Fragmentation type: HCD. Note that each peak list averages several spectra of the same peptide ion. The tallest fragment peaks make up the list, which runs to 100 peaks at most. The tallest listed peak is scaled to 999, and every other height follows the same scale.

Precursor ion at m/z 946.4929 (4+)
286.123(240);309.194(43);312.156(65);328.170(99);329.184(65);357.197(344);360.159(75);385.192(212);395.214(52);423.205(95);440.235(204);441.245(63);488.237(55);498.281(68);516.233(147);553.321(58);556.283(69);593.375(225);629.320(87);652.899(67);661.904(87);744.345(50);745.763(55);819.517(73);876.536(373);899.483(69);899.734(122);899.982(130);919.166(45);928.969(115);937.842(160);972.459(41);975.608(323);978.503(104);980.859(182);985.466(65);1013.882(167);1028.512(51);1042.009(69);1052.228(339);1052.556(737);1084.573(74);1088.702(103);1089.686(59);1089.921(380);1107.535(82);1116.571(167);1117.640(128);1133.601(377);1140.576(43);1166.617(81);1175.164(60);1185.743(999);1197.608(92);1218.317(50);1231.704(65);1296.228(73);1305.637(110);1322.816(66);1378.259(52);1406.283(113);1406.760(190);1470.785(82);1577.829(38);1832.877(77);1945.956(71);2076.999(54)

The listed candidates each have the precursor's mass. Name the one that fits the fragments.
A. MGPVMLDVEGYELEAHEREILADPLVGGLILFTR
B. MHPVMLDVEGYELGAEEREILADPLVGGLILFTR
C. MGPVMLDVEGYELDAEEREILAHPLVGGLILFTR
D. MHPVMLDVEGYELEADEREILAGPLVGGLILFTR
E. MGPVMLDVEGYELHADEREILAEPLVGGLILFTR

Candidate C. Matched fragment ions of the b and y series: 25 for A, 6 for B, 28 for C, 6 for D and 25 for E.

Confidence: very strong, 99%
Peak annotations: 286.123 (b3), 328.170 (int PVM), 357.197 (a4), 360.159 (int MLD), 385.192 (b4), 488.237 (a5), 516.233 (b5), 556.283 (int PVMLD), 593.375 (y11(2+)), 629.320 (b6), 652.899 (y12-H2O(2+)), 661.904 (y12(2+)), 744.345 (b7), 819.517 (y7), 876.536 (y8), 899.483 (y32(4+)), 899.734 (y32(4+) iso1), 899.982 (y32(4+) iso2), 937.842 (y25(3+)), 972.459 (b9), 975.608 (y9), 980.859 (y26(3+)), 1013.882 (y27(3+)), 1052.228 (y28(3+)), 1052.556 (y28(3+) iso1), 1088.702 (y10), 1089.921 (y29(3+)), 1117.640 (y20(2+)), 1133.601 (y30(3+)), 1166.617 (y31(3+)), 1175.164 (y21(2+)), 1185.743 (y11), 1231.704 (y22(2+)), 1296.228 (y23(2+)), 1322.816 (y12), 1406.283 (y25(2+)), 1470.785 (y26(2+)), 1577.829 (y28(2+))